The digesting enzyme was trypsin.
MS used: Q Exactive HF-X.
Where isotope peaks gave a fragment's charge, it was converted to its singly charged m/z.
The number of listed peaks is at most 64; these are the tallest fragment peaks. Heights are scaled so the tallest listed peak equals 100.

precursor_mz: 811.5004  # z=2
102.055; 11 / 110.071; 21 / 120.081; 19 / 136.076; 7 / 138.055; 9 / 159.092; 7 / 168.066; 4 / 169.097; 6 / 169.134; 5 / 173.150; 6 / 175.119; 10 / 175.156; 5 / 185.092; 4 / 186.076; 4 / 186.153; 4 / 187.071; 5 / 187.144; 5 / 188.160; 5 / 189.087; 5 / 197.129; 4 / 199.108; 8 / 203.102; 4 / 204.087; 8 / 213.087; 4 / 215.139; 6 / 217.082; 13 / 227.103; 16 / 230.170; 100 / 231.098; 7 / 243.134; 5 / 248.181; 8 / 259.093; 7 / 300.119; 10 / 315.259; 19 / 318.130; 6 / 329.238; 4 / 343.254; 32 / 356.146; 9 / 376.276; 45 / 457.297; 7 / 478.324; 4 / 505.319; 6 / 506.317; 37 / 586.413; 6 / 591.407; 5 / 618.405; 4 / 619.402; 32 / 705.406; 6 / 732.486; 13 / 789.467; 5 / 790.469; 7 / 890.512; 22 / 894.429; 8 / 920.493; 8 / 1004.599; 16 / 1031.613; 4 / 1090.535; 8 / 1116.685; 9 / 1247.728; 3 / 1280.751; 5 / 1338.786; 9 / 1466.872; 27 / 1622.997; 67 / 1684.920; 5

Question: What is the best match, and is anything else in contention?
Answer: [TMT6plex]-LYLITGNLEK[TMT6plex] (prob. 0.99)

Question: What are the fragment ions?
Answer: {"102.055": "imm(E)", "136.076": "imm(Y)", "230.170": "intact tag", "315.259": "a1", "343.254": "b1", "376.276": "y1", "478.324": "a2", "505.319": "y2", "506.317": "b2", "591.407": "a3", "618.405": "y3", "619.402": "b3", "732.486": "b4", "789.467": "y5", "890.512": "y6", "1004.599": "b7", "1116.685": "y8"}

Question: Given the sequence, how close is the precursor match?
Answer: theoretical_mz=811.5001; error=+0.4 ppm.

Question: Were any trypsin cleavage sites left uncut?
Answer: Zero.